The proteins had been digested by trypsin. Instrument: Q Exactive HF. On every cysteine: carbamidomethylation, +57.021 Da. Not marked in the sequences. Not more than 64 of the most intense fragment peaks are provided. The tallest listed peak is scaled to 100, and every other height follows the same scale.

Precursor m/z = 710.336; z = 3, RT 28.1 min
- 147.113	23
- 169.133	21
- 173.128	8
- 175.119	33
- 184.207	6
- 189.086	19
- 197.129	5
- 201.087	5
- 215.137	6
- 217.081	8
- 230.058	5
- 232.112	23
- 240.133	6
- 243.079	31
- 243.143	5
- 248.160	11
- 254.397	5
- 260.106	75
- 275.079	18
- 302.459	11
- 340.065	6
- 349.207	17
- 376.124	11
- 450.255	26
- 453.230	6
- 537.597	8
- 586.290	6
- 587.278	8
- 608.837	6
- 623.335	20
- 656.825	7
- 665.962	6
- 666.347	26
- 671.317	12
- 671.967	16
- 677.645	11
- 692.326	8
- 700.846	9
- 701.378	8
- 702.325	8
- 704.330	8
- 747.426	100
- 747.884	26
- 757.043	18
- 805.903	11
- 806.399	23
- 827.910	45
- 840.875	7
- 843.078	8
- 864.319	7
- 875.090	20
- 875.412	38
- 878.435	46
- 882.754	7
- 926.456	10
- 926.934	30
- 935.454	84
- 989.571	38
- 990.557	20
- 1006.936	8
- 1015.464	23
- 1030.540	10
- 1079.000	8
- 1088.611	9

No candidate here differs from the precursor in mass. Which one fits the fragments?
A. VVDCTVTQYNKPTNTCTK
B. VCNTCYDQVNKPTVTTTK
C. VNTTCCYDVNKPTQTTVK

B - VCNTCYDQVNKPTVTTTK. How many b and y ions does each candidate match? 3 for A, 14 for B and 2 for C.

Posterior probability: 99%
Peak labels: 147.113 -> y1 | 232.112 -> a2 | 243.143 -> internal NK | 248.160 -> y2 | 260.106 -> b2 | 275.079 -> internal CN | 349.207 -> y3 | 450.255 -> y4 | 608.837 -> y11++ | 704.330 -> precursor-H2O+++ | 747.426 -> y7 | 747.884 -> y13++ | 827.910 -> y14++ | 878.435 -> y15++ | 926.456 -> y16-H2O++ | 926.934 -> y16-NH3++ | 935.454 -> y16++ | 989.571 -> y9 | 1015.464 -> y17++ | 1088.611 -> y10